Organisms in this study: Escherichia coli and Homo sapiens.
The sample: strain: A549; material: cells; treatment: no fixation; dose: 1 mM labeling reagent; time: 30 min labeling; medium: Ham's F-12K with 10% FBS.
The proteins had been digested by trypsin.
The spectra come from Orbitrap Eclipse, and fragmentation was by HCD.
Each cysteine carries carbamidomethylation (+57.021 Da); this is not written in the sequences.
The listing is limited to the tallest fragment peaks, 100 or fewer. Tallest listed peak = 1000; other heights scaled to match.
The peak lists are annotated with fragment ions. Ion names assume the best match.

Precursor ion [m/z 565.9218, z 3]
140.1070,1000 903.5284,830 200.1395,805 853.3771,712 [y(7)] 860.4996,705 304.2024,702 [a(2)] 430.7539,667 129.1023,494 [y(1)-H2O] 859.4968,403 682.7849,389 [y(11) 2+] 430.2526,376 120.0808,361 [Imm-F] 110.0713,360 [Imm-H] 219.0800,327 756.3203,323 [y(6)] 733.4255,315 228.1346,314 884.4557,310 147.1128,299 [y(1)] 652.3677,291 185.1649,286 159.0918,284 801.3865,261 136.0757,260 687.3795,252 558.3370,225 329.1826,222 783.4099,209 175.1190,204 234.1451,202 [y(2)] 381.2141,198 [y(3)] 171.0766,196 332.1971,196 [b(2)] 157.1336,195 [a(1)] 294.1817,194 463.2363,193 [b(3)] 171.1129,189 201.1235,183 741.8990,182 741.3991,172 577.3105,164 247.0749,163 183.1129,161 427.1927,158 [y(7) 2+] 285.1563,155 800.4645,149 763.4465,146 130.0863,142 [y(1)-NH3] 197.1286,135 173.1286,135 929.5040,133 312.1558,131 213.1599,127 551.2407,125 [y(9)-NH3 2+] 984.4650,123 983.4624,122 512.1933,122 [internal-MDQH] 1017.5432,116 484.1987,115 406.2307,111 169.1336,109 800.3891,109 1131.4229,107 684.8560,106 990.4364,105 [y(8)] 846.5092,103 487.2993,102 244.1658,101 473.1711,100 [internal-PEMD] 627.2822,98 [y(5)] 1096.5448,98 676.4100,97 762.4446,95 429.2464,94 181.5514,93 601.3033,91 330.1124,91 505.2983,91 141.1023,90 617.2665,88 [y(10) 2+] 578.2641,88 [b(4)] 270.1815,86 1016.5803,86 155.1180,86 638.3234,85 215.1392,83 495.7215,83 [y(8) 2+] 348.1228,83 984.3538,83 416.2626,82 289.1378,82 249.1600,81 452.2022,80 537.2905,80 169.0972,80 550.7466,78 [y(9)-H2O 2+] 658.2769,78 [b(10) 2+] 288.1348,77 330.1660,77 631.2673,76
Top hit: K[Propionyl]FMDQHPEMDFSK, 0.90
Modifications: propionylation on K1
Formula: C75H110N18O23S2
Calculated monoisotopic mass: 1694.7433 Da
Matched intensity: 29%
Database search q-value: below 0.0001
Species: Homo sapiens
Precursor neutral mass: 1694.744 Da
Residues whose order the peaks leave open: K1-F2, M9-D10